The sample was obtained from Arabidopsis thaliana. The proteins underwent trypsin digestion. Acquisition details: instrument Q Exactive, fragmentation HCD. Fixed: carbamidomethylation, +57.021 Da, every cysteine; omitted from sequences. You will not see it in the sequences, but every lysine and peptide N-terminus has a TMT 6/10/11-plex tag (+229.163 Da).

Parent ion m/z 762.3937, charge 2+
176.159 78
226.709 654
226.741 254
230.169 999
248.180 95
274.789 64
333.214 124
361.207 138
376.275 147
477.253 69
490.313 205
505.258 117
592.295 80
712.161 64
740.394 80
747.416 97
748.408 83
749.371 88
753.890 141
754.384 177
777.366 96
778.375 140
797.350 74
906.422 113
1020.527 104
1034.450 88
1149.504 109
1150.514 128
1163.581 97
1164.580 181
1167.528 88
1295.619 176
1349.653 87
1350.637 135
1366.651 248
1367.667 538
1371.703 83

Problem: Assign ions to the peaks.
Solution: {"376.275": "y1", "490.313": "y2", "747.416": "y4", "1163.581": "y9", "361.207": "b1", "505.258": "b3", "592.295": "b4", "777.366": "b6", "1034.450": "b8", "333.214": "a1", "477.253": "a3", "749.371": "a6", "753.890": "precursor-NH3 2+", "230.169": "cleaved tag", "748.408": "y4 isotope", "754.384": "precursor-NH3 2+ isotope"}

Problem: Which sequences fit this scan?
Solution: {"MGSSGQQENK": 0.99}

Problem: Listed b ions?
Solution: b1, b3, b4, b6 and b8.

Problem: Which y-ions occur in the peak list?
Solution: y1, y2, y4 and y9.